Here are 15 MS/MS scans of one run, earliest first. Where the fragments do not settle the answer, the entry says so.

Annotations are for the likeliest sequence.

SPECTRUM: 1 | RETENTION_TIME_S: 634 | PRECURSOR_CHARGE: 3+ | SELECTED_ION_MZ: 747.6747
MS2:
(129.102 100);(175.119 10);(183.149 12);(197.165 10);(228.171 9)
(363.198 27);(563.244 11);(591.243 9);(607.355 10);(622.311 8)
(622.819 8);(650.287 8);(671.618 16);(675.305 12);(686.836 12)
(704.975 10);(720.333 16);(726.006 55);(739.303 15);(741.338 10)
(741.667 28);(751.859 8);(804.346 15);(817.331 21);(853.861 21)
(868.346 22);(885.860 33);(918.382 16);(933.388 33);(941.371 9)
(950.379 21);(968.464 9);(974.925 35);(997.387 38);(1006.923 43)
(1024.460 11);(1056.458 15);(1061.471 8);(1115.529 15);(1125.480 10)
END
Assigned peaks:
- 175.119: y1
- 363.198: y3
- 739.303: y6
- 868.346: y7
- 997.387: y8
- 1125.480: y9
- 563.244: y9²⁺
- 817.331: y13²⁺
- 885.860: y14²⁺
- 950.379: y15²⁺
- 1006.923: y16²⁺
- 671.618: y16³⁺
- 1056.458: y17²⁺
- 228.171: b2
- 607.355: b5
- 968.464: b8
- 1115.529: b9
- 622.311: b10²⁺
- 686.836: b11²⁺
- 675.305: y6-CH4SO
- 804.346: y7-CH4SO
- 933.388: y8-CH4SO
- 853.861: y14-CH4SO²⁺
- 918.382: y15-CH4SO²⁺
- 941.371: y15-H2O²⁺
- 974.925: y16-CH4SO²⁺
- 1024.460: y17-CH4SO²⁺
- 726.006: precursor-CH4SO³⁺
- 741.338: precursor-H2O³⁺
- 741.667: precursor-NH3³⁺
Peptide: KVIEHC(cam)SNFKEENM(ox)DTSR isolated at M+1
Estimated confidence: 99%
Calculated monoisotopic mass: 2238.9998 Da
Backbone bonds with an ion: 12 of 17
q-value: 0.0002
Organism: Homo sapiens

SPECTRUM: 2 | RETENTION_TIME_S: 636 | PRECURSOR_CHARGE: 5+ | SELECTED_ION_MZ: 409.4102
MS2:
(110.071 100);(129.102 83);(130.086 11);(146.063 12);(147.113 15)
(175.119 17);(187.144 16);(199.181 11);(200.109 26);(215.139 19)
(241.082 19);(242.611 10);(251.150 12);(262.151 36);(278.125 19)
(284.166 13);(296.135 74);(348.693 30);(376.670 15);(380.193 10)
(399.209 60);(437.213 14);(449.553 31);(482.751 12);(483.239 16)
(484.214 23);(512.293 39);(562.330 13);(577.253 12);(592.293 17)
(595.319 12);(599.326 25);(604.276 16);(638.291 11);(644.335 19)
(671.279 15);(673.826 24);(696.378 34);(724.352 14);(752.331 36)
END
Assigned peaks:
- 175.119: y1
- 262.151: y2
- 399.209: y3
- 200.109: y3²⁺
- 512.293: y4
- 599.326: y5
- 696.378: y6
- 348.693: y6²⁺
- 482.751: y9²⁺
- 724.352: y13²⁺
- 483.239: y13³⁺
- 595.319: b5
- 673.826: b12²⁺
- 449.553: b12³⁺
- 251.150: internal-LH
- 380.193: internal-ELH
- 484.214: internal-PDRD
- 638.291: internal-PDRDPG
- 110.071: immonium H
Peptide: SKELHPDRDPGNPSLHSR isolated at M+1
Estimated confidence: 90%
Calculated monoisotopic mass: 2041.0089 Da
Backbone bonds with an ion: 8 of 17
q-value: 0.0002
Organism: Homo sapiens

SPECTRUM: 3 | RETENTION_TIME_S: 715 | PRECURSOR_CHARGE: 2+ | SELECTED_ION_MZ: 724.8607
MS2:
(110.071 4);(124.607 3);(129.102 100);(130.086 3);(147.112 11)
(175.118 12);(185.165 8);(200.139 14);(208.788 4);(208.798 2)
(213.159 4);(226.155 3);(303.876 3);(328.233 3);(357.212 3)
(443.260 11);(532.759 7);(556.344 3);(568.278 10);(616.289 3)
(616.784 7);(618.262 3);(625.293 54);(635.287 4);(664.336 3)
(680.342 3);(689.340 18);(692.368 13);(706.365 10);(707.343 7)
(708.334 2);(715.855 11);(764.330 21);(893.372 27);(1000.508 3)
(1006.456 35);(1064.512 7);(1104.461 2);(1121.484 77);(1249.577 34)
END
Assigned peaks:
- 175.118: y1
- 635.287: y4
- 764.330: y5
- 893.372: y6
- 1006.456: y7
- 1121.484: y8
- 1249.577: y9
- 625.293: y9²⁺
- 689.340: y10²⁺
- 200.139: b2
- 328.233: b3
- 443.260: b4
- 556.344: b5
- 618.262: y4-NH3
- 1104.461: y8-NH3
- 616.289: y9-H2O²⁺
- 616.784: y9-NH3²⁺
- 715.855: precursor-H2O²⁺
- 357.212: internal-KDL
Peptide: AKKDLEEW(diox)NQR
Estimated confidence: 60%

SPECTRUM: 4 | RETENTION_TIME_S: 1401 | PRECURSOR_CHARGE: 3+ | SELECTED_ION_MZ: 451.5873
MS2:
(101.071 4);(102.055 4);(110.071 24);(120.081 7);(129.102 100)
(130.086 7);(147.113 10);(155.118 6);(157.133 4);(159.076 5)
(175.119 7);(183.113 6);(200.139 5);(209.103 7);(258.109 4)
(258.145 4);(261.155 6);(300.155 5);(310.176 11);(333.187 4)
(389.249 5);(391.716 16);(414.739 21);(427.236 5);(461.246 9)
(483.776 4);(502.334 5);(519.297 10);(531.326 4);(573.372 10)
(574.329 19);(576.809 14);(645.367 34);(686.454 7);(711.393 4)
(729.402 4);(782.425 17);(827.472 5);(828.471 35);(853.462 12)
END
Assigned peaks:
- 147.113: y1
- 310.176: y2
- 483.776: y8²⁺
- 519.297: y9²⁺
- 576.809: y10²⁺
- 200.139: b2
- 129.102: y1-H2O
- 130.086: y1-NH3
- 183.113: b2-NH3
- 101.071: immonium Q
Peptide: AKDAGQRTTIYK isolated at M+1
Estimated confidence: 80%

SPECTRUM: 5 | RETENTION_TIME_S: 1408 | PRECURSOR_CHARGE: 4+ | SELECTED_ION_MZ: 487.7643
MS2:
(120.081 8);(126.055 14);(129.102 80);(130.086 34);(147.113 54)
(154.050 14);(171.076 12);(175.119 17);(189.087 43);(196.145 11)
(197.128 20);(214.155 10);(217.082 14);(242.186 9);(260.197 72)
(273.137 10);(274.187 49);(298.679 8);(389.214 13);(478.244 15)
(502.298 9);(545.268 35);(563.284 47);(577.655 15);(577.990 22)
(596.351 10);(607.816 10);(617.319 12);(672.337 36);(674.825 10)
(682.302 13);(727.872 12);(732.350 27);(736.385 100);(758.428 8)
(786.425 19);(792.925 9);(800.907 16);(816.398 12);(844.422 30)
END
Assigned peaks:
- 147.113: y1
- 260.197: y2
- 577.655: y14³⁺
- 217.082: b2
- 844.422: b14²⁺
- 563.284: b14³⁺
- 129.102: y1-H2O
- 130.086: y1-NH3
- 242.186: y2-H2O
- 792.925: y13-H2O²⁺
- 189.087: a2
- 120.081: immonium F
- 577.990: y14³⁺ isotope
Peptide: SEKERLEAQTRPFDLK isolated at M+1
Estimated confidence: 60%

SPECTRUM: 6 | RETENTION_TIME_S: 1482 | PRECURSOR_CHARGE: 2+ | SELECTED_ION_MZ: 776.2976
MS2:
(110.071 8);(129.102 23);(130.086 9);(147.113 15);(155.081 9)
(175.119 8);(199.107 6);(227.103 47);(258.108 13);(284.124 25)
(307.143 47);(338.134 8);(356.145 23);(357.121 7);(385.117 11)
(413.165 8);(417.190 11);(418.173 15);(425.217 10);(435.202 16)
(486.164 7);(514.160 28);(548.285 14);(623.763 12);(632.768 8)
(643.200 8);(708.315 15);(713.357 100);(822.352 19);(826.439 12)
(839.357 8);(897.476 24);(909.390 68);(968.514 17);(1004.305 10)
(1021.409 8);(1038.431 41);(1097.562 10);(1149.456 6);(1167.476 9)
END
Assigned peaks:
- 147.113: y1
- 307.143: y2
- 435.202: y3
- 548.285: y4
- 708.315: y5
- 822.352: y6
- 909.390: y7
- 1038.431: y8
- 1167.476: y9
- 632.768: y10²⁺
- 385.117: b4
- 514.160: b5
- 643.200: b6
- 1004.305: b9
- 129.102: y1-H2O
- 130.086: y1-NH3
- 417.190: y3-H2O
- 418.173: y3-NH3
- 1021.409: y8-NH3
- 1149.456: y9-H2O
- 623.763: y10-H2O²⁺
- 357.121: a4
- 486.164: a5
- 155.081: internal-GP
- 199.107: internal-PE-CO
- 227.103: internal-PE
- 284.124: internal-GPE
- 338.134: internal-PEE-H2O
- 356.145: internal-PEE
- 413.165: internal-GPEE
Peptide: C(pyrocam)SGPEESNC(cam)LQC(cam)K
Estimated confidence: 70%

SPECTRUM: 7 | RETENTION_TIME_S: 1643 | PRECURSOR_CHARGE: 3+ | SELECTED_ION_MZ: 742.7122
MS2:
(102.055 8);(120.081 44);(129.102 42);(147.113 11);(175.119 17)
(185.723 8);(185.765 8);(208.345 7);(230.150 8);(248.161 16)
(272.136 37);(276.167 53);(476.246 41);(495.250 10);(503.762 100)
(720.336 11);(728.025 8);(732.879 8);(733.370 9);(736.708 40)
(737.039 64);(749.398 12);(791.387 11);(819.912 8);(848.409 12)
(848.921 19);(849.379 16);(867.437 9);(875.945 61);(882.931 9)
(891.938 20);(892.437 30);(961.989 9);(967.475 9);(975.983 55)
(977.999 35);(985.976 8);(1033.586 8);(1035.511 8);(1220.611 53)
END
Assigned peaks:
- 175.119: y1
- 276.167: y2
- 476.246: y4
- 791.387: y7
- 892.437: y8
- 1220.611: y11
- 977.999: y17²⁺
- 1035.511: y18²⁺
- 272.136: b2
- 503.762: b8²⁺
- 875.945: b15²⁺
- 975.983: b17²⁺
- 495.250: b8-NH3²⁺
- 867.437: b15-NH3²⁺
- 967.475: b17-NH3²⁺
- 736.708: precursor-H2O³⁺
- 737.039: precursor-NH3³⁺
- 102.055: immonium E
Peptide: RN(deam)HQRVVDSLQTSLDAETR
Estimated confidence: 85%
Calculated monoisotopic mass: 2225.1149 Da
Backbone bonds with an ion: 8 of 18
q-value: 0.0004
Organism: Homo sapiens

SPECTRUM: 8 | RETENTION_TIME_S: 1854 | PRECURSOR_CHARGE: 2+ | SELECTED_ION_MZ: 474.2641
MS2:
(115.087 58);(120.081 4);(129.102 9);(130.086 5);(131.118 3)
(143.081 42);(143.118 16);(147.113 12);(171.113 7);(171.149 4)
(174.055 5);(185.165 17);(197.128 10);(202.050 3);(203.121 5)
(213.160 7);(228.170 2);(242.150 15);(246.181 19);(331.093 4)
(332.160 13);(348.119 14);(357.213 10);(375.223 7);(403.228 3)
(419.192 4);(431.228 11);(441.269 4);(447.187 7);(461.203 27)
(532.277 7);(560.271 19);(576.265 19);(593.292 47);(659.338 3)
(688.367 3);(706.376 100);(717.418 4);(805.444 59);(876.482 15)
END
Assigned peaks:
- 147.113: y1
- 246.181: y2
- 375.223: y3
- 593.292: y4
- 706.376: y5
- 805.444: y6
- 403.228: y6²⁺
- 876.482: y7
- 143.081: b2
- 242.150: b3
- 129.102: y1-H2O
- 130.086: y1-NH3
- 228.170: y2-H2O
- 357.213: y3-H2O
- 576.265: y4-NH3
- 688.367: y5-H2O
- 115.087: a2
- 143.118: internal-AV-CO
- 171.113: internal-AV
- 185.165: internal-VL-CO
- 213.160: internal-VL
- 332.160: internal-LW(diox)
- 348.119: internal-W(diox)E
- 431.228: internal-VLW(diox)
- 447.187: internal-W(diox)EV
- 461.203: internal-LW(diox)E
- 560.271: internal-VLW(diox)E
Peptide: AAVLW(diox)EVK
Estimated confidence: 90%
Calculated monoisotopic mass: 946.5124 Da
Backbone bonds with an ion: 7 of 7
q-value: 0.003
Organism: Homo sapiens

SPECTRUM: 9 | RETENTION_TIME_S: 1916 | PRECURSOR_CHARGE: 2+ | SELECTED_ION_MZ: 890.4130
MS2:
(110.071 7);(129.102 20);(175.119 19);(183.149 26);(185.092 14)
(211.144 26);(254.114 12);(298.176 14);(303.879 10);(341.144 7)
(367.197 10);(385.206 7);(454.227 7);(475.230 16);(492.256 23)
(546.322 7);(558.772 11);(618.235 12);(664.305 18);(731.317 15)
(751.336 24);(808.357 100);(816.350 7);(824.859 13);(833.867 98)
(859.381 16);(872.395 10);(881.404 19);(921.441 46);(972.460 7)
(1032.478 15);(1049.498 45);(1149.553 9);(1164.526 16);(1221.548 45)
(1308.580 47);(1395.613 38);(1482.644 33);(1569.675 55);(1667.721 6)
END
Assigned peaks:
- 175.119: y1
- 492.256: y3
- 664.305: y5
- 751.336: y6
- 808.357: y7
- 921.441: y8
- 1049.498: y9
- 1164.526: y10
- 1221.548: y11
- 1308.580: y12
- 1395.613: y13
- 1482.644: y14
- 1569.675: y15
- 833.867: y16²⁺
- 211.144: b2
- 298.176: b3
- 385.206: b4
- 731.317: b8
- 859.381: b9
- 972.460: b10
- 475.230: y3-NH3
- 1032.478: y9-NH3
- 824.859: y16-H2O²⁺
- 367.197: b4-H2O
- 454.227: b5-H2O
- 183.149: a2
- 881.404: precursor-H2O²⁺
- 185.092: internal-PS
Peptide: LPSSSSGDQLGSGDW(diox)VR
Estimated confidence: 90%
Calculated monoisotopic mass: 1778.8071 Da
Backbone bonds with an ion: 14 of 16
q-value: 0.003
Organism: Homo sapiens

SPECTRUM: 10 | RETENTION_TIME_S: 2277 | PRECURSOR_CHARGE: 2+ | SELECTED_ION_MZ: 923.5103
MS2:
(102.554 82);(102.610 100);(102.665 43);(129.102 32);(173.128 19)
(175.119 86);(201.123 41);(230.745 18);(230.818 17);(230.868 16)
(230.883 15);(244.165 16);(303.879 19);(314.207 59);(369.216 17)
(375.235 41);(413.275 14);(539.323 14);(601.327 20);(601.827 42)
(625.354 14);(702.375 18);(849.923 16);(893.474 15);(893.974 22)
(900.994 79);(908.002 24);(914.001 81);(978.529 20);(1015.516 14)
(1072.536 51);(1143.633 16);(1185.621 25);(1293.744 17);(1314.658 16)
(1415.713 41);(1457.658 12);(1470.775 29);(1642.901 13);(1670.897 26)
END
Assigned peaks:
- 175.119: y1
- 375.235: y3
- 601.327: y5
- 702.375: y6
- 601.827: y11²⁺
- 201.123: b2
- 314.207: b3
- 413.275: b4
- 1143.633: b11
- 1470.775: b14
- 1670.897: b16
- 1015.516: y9-NH3
- 1072.536: y10-NH3
- 1185.621: y11-NH3
- 1314.658: y12-NH3
- 1415.713: y13-NH3
- 625.354: b6-H2O
- 173.128: a2
- 1642.901: a16
- 914.001: precursor-H2O²⁺
Peptide: SLLVTELGSSRTPETVR isolated at M+1
Estimated confidence: 99%
Calculated monoisotopic mass: 1844.0003 Da
Backbone bonds with an ion: 8 of 16
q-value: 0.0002
Organism: Homo sapiens

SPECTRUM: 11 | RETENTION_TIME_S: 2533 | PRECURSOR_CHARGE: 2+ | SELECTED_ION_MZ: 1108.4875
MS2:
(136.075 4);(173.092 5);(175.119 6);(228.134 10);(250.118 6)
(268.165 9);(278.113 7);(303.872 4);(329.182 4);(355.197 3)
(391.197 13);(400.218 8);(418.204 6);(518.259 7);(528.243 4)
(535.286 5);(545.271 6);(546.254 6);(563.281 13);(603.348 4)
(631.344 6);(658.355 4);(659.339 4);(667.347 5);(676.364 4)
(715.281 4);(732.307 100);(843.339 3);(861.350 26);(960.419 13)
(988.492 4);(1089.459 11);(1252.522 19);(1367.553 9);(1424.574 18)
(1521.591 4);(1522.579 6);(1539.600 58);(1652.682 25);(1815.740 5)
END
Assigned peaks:
- 175.119: y1
- 418.204: y4
- 732.307: y7
- 861.350: y8
- 960.419: y9
- 1089.459: y10
- 1252.522: y11
- 1367.553: y12
- 1424.574: y13
- 1539.600: y14
- 1652.682: y15
- 1815.740: y16
- 173.092: b2
- 400.218: b4
- 563.281: b5
- 676.364: b6
- 715.281: y7-NH3
- 843.339: y8-H2O
- 1521.591: y14-H2O
- 1522.579: y14-NH3
- 268.165: b3-H2O
- 545.271: b5-H2O
- 546.254: b5-NH3
- 658.355: b6-H2O
- 659.339: b6-NH3
- 535.286: a5
- 228.134: internal-LN
- 250.118: internal-NY-CO
- 278.113: internal-NY
- 329.182: internal-TLN
- 391.197: internal-LNY
- 136.075: immonium Y
Peptide: ATLNYLN(deam)GDYEVEPGC(cam)GGER isolated at M+1
Estimated confidence: 90%
Calculated monoisotopic mass: 2213.9535 Da
Backbone bonds with an ion: 13 of 19
Organism: Homo sapiens

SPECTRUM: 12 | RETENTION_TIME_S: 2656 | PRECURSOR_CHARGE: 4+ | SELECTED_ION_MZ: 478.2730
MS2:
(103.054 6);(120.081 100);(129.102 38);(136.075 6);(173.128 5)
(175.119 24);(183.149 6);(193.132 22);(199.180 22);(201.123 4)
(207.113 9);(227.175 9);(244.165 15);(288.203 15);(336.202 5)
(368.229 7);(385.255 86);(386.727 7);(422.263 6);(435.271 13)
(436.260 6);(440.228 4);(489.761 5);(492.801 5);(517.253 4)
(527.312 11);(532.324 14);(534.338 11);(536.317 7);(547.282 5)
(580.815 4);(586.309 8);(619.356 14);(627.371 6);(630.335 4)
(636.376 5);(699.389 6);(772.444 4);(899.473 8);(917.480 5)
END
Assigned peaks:
- 175.119: y1
- 288.203: y2
- 385.255: y3
- 193.132: y3²⁺
- 532.324: y4
- 619.356: y5
- 227.175: b2
- 440.228: b7²⁺
- 489.761: b8²⁺
- 368.229: y3-NH3
- 580.815: b10-H2O²⁺
- 199.180: a2
- 173.128: internal-LS-CO
- 201.123: internal-LS
- 120.081: immonium F
Peptide: IIKP(ox)C(cam)NHVLSLSFPIR
Estimated confidence: 45%
Close rivals: IIKPC(cam)NH(ox)VLSLSFPIR, probability 30%

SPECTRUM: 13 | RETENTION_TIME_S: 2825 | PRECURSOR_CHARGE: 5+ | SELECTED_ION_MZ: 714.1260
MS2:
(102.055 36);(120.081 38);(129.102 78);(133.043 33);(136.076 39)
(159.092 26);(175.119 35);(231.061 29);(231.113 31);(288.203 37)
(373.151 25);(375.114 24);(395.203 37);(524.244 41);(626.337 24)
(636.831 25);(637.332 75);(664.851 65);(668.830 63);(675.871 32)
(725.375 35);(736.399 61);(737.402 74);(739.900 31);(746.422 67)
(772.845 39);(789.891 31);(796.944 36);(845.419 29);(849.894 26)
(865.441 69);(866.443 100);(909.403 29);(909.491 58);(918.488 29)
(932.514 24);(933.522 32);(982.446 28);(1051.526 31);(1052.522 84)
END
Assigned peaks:
- 175.119: y1
- 909.403: y8
- 668.830: y12²⁺
- 725.375: y13²⁺
- 789.891: y14²⁺
- 636.831: y12-CH4SO²⁺
- 772.845: b12-H2O²⁺
- 102.055: immonium E
- 133.043: immonium C(cam)
- 136.076: immonium Y
- 637.332: y12-CH4SO²⁺ isotope
Peptide: QEMMEYRHQIQ(deam)SYTC(cam)EIDALKGTNDSLM(ox)R isolated at M+2
Estimated confidence: 20%
Close rivals: Q(deam)EMMEYRHQIQSYTC(cam)EIDALKGTNDSLM(ox)R isolated at M+2, probability 15%; QEMMEYRHQ(deam)IQSYTC(cam)EIDALKGTNDSLM(ox)R isolated at M+2, probability 15%; QEMMEYRHQIQSYTC(cam)EIDALKGTNDSLM(ox)R isolated at M+3, probability 10%

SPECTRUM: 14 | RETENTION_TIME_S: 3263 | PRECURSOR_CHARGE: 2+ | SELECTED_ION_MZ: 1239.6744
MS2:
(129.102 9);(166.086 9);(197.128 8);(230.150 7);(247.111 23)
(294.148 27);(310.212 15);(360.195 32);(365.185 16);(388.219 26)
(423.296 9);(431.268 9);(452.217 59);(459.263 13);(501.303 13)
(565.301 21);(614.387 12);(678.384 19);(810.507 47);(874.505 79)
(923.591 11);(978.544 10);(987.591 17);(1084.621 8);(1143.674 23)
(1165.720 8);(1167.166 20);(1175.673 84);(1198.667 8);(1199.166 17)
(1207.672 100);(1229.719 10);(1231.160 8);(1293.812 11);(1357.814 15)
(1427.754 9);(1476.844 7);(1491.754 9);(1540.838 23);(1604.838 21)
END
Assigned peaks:
- 294.148: y2
- 365.185: y3
- 452.217: y4
- 565.301: y5
- 678.384: y6
- 874.505: y8
- 987.591: y9
- 1229.719: y11
- 1357.814: y12
- 1491.754: b13
- 1604.838: b14
- 129.102: y1-H2O
- 230.150: y2-CH4SO
- 388.219: y4-CH4SO
- 501.303: y5-CH4SO
- 614.387: y6-CH4SO
- 810.507: y8-CH4SO
- 923.591: y9-CH4SO
- 1165.720: y11-CH4SO
- 1293.812: y12-CH4SO
- 1207.672: precursor-CH4SO²⁺
- 1231.160: precursor-NH3²⁺
- 310.212: internal-LPV
- 423.296: internal-LLPV
Peptide: VMLVNSM(diox)NTVKELLPVLISAM(ox)K
Estimated confidence: 25%
Close rivals: VM(diox)LVNSMNTVKELLPVLISAM(ox)K, probability 10%

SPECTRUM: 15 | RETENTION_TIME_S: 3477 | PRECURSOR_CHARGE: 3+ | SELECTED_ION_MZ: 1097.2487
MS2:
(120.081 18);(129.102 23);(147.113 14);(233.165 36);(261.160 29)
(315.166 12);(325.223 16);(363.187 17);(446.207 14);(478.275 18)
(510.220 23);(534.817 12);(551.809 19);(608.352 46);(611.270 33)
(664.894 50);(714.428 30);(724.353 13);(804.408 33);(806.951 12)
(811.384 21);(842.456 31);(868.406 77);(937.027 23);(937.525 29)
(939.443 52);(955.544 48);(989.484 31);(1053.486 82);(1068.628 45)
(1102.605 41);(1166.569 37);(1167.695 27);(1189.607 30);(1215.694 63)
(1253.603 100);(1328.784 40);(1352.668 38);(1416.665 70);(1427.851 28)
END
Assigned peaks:
- 147.113: y1
- 363.187: y3
- 510.220: y4
- 611.270: y5
- 724.353: y6
- 811.384: y7
- 868.406: y8
- 939.443: y9
- 1053.486: y10
- 1166.569: y11
- 1253.603: y12
- 1416.665: y13
- 1352.668: y25²⁺
- 261.160: b2
- 1102.605: b10
- 551.809: b10²⁺
- 1215.694: b11
- 608.352: b11²⁺
- 1328.784: b12
- 664.894: b12²⁺
- 1427.851: b13
- 714.428: b13²⁺
- 937.027: b17²⁺
- 129.102: y1-H2O
- 804.408: y8-CH4SO
- 989.484: y10-CH4SO
- 1189.607: y12-CH4SO
- 233.165: a2
- 315.166: internal-SNL
- 325.223: internal-PVK
- 446.207: internal-MSNL
- 120.081: immonium F
- 937.525: b17²⁺ isotope
Peptide: FLPVKTTSDLLLVMSNLYSLNAGSLTM(ox)SEK isolated at M+1
Estimated confidence: 98%
Calculated monoisotopic mass: 3287.7033 Da
Backbone bonds with an ion: 18 of 29
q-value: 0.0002
Organism: Homo sapiens

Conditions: The biological material was derived from Homo sapiens. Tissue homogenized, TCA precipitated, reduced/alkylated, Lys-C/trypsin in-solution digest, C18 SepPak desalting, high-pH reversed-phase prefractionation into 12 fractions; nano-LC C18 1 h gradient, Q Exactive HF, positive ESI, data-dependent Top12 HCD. Sample details: material: right atrium biopsy; clinical group: mitral valve regurgitation; fraction: 7. The protease used was trypsin. MS/MS fragmentation: HCD.